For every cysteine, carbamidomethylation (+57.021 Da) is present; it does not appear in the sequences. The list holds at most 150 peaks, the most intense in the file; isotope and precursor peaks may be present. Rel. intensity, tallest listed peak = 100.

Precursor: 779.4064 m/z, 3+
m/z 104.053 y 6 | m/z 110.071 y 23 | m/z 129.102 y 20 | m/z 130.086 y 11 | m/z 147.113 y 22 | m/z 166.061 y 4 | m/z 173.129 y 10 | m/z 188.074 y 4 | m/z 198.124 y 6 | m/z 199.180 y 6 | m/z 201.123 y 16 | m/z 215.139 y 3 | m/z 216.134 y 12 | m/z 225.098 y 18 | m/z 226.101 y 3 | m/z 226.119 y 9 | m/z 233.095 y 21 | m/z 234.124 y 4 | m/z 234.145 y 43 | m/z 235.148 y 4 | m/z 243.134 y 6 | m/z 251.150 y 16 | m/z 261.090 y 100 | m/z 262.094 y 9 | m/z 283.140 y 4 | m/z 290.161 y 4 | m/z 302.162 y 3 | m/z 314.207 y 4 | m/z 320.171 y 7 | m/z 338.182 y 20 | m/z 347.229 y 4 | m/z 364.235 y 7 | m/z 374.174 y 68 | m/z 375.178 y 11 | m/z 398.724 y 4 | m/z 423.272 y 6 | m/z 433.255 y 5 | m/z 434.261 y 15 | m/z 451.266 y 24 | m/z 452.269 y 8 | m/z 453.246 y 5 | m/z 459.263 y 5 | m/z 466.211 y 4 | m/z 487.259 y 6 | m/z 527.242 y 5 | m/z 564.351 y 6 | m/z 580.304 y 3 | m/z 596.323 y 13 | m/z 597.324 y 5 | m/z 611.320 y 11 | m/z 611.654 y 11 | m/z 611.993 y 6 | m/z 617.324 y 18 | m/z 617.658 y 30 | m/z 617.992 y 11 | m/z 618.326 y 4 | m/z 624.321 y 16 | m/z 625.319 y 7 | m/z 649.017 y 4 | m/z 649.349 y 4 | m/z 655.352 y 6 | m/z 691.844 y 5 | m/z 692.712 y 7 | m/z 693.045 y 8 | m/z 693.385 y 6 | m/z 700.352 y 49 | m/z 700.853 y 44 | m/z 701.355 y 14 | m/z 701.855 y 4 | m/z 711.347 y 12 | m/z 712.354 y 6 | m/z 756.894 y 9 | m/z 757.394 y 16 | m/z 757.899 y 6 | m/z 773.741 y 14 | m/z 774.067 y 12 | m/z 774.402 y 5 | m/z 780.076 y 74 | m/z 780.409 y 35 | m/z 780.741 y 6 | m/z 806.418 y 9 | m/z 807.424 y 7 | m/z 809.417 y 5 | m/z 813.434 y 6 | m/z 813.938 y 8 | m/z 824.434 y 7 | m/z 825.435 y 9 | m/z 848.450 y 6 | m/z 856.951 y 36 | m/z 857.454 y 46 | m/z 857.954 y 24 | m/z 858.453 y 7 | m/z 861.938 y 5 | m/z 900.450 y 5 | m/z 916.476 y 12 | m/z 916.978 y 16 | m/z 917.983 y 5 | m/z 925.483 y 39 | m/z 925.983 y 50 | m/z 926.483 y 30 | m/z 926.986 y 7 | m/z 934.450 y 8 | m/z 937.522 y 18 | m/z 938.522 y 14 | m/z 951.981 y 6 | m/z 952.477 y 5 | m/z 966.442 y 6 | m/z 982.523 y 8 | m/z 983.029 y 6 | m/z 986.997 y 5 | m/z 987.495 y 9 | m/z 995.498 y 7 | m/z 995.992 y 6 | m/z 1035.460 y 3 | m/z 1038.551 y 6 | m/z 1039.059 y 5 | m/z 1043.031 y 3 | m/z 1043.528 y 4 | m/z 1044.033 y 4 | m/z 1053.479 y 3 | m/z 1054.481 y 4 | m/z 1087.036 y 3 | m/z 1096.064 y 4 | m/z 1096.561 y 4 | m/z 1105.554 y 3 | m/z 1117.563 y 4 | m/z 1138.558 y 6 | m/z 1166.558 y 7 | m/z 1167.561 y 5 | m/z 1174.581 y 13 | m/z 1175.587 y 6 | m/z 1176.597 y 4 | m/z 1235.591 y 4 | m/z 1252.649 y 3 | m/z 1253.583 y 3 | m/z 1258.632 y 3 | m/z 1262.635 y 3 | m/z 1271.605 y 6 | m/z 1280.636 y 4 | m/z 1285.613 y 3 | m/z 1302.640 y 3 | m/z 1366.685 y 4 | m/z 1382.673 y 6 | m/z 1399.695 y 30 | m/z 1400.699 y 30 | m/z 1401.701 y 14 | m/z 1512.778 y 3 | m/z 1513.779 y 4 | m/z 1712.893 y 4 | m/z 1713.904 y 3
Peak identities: 147.11 y1, 234.15 y2, 347.23 y3, 434.26 y4, 453.25 y7++, 1117.56 y9, 1174.58 y10, 1302.64 y11, 1399.70 y12, 700.35 y12++, 1512.78 y13, 756.89 y13++, 813.43 y14++, 1712.89 y15, 856.95 y15++, 925.48 y16++, 692.71 y18+++, 261.09 b2, 374.17 b3, 487.26 b4, 624.32 b5, 711.35 b6, 824.43 b7, 937.52 b8, 951.98 b16++, 995.50 b17++, 129.10 y1-H2O, 130.09 y1-NH3, 216.13 y2-H2O, 1285.61 y11-NH3, 1382.67 y12-NH3, 691.84 y12-NH3++, 916.48 y16-H2O++, 806.42 b7-H2O, 1043.03 b18-H2O++, 1087.04 b19-NH3++, 233.10 a2, 459.26 a4, 596.32 a5, 173.13 int. SL-CO, 198.12 int. PQ-CO, 201.12 int. SL, 215.14 int. EL-CO, 225.10 int. HS, 226.12 int. PQ, 243.13 int. EL, 251.15 int. LH, 283.14 int. PQG, 314.21 int. SLL, 320.17 int. LHS-H2O, 338.18 int. LHS, 364.24 int. LLH, 451.27 int. LLHS, 104.05 immonium M, 110.07 immonium H, 226.10 int. HS isotope, 235.15 y2 isotope, 262.09 b2 isotope, 375.18 b3 isotope, 452.27 int. LLHS isotope, 597.32 a5 isotope, 625.32 b5 isotope, 693.05 y18+++ isotope, 693.39 y18+++ 2nd isotope, 700.85 y12++ isotope, 701.36 y12++ 2nd isotope, 701.86 y12++ 3rd isotope, 712.35 b6 isotope, 807.42 b7-H2O isotope, 813.94 y14++ isotope, 857.45 y15++ isotope, 857.95 y15++ 2nd isotope, 858.45 y15++ 3rd isotope, 916.98 y16-H2O++ isotope, 925.98 y16++ isotope, 926.48 y16++ 2nd isotope, 926.99 y16++ 3rd isotope, 938.52 b8 isotope, 952.48 b16++ isotope, 995.99 b17++ isotope, 1043.53 b18-H2O++ isotope, 1044.03 b18-H2O++ 2nd isotope, 1175.59 y10 isotope, 1176.60 y10 2nd isotope, 1400.70 y12 isotope, 1401.70 y12 2nd isotope, 1513.78 y13 isotope, 1713.90 y15 isotope
Potential peptides:
1. MELLHSLLPQGPDRWESLSK - confident
PTMs: none
Chemical formula: C104H166N28O31S
Theoretical neutral mass: 2335.1995 Da
Mass error: -0.9 ppm
Explained intensity: 72%
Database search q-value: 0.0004
Protein's organism: Homo sapiens
Measured neutral mass: 2335.197 Da
Stretches of unproven order: M1-E2, P12-D13, R14-E16

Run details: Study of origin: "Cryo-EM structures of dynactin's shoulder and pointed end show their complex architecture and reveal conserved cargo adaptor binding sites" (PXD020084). The sample was prepared from Homo sapiens. The sample: run type: fraction series; material: purified dynactin complex from brain; treatment: BS3 crosslinking; dose: 1.5 mM BS3; time: 2 hours crosslinking at 4 °C; extract: peptide size exclusion crosslink enrichment; fraction: SEC fraction 10. Cleavage enzyme: trypsin. Note that the instrument was Orbitrap Fusion Lumos.